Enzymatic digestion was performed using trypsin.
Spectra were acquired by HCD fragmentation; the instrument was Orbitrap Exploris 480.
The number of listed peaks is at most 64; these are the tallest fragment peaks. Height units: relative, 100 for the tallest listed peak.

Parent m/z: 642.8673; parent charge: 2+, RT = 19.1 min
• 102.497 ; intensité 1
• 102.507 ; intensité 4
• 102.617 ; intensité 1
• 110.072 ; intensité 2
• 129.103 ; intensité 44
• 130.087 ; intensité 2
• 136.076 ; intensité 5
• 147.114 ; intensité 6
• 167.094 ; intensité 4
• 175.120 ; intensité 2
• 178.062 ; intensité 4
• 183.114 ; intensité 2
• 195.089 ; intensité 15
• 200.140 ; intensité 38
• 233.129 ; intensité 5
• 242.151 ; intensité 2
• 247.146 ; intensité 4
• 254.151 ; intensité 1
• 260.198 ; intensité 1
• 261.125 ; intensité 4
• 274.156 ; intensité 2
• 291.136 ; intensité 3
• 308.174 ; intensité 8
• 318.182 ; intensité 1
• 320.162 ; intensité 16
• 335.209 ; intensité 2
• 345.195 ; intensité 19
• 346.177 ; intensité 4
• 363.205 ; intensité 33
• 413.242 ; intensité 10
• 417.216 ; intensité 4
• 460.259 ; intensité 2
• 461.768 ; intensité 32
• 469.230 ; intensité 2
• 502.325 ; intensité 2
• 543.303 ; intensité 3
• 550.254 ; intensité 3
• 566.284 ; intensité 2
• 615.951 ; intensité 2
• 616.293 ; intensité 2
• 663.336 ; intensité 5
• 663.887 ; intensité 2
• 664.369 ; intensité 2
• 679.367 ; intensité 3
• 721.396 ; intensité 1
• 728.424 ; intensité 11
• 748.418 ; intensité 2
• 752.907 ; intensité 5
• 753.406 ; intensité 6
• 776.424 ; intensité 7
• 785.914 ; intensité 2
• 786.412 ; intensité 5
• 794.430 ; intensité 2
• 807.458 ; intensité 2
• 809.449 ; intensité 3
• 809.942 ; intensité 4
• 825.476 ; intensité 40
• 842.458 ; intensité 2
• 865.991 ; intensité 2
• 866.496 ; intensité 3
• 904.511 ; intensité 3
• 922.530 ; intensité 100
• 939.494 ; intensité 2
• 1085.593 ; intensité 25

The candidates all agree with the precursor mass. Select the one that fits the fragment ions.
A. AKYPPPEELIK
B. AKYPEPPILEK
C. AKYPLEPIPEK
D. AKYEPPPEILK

A: AKYPPPEELIK. b and y ions with a match: 13 for A, 11 for B, 10 for C and 9 for D.

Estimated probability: 0.99
Ion assignments:
129.103  y1-H2O
130.087  y1-NH3
136.076  Imm-Y
147.114  y1
183.114  b2-NH3
200.140  b2
233.129  int. YP-CO
260.198  y2
261.125  int. YP
335.209  a3
345.195  b3-H2O
346.177  b3-NH3
363.205  b3
413.242  y7^2
460.259  b4
461.768  y8^2
469.230  int. PEEL
502.325  y4
543.303  y9^2
550.254  int. PPPEE
566.284  int. PPEEL
663.336  int. PPPEEL
679.367  int. PPEELI
728.424  y6
807.458  y7-H2O
825.476  y7
904.511  y8-H2O
922.530  y8
1085.593  y9